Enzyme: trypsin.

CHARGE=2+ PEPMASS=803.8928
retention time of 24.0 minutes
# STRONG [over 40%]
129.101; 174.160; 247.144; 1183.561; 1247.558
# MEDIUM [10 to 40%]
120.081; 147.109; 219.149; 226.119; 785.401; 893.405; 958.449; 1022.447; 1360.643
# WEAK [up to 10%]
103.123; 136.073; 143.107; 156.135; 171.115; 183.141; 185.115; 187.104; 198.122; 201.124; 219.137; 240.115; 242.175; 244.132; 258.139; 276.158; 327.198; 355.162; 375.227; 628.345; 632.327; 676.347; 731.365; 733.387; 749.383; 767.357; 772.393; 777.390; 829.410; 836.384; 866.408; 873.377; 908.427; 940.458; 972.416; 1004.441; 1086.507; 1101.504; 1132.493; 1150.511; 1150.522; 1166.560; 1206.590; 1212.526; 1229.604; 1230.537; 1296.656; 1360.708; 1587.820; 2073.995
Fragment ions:
ion	m/z
y2 +EK	276.158
y3 +V	375.227
y5 +EQ	632.327
y7 +GM(ox)	836.384
y8 +G	893.405
y9 +E	1022.447
y10 +Q	1150.511
y11 +P	1247.558
y12 +L	1360.643
b2 +FV	247.144
y1-H2O	129.101
y8-CH4SO	829.410
y9-CH4SO	958.449
y9-H2O	1004.441
y10-CH4SO	1086.507
y10-H2O	1132.493
y11-CH4SO	1183.561
y11-NH3	1230.537
a2	219.149
internal PQ	226.119
internal PQE	355.162
F immonium	120.081
Call: FVLPQEGGM(ox)EQVEK (prob. 0.99)
Calculated monoisotopic mass: 1605.7709 Da | Explained intensity: 66% | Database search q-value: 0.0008 | Precursor neutral mass: 1605.771 Da | Residues the ladder does not order: F1-V2, G8-M9, E10-Q11, E13-K14